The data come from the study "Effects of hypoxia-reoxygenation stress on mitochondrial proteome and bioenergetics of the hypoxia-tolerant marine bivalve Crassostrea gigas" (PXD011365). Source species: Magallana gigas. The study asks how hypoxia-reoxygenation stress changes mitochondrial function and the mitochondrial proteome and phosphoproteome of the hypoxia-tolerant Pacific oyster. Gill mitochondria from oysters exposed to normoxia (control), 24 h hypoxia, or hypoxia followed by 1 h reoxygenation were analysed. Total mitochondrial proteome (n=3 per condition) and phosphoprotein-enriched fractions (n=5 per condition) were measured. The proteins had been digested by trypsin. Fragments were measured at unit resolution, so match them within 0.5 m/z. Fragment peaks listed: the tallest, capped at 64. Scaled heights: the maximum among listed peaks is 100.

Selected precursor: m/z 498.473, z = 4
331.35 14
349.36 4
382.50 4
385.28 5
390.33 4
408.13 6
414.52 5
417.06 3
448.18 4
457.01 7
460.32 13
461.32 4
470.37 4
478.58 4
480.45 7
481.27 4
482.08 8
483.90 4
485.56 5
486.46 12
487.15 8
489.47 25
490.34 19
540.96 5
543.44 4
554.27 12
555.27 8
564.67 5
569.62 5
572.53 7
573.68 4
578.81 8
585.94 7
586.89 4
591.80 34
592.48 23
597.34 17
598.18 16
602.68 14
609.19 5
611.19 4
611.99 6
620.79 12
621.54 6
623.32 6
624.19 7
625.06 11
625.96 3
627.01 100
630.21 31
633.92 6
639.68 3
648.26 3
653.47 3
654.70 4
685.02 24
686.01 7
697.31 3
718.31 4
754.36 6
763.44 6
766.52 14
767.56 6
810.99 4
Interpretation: LSQHC[Carbamidomethyl]VEDHDFYEGVR
Confidence: 0.99
Competing matches: none
Modified residues: carbamidomethylation on C5
Theoretical neutral mass: 1989.8639 Da
Share of listed intensity explained: 33%
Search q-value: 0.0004
Observed mass: 1989.863 Da
Residues whose order the peaks leave open: S2-F11, G14-R16
Annotation: 331.35: y3 | 460.32: y4 | 623.32: y5 | 627.01: y15+++ | 685.02: b11++ | 766.52: b12++ | 591.80: y14-H2O+++ | 461.32: y4 iso1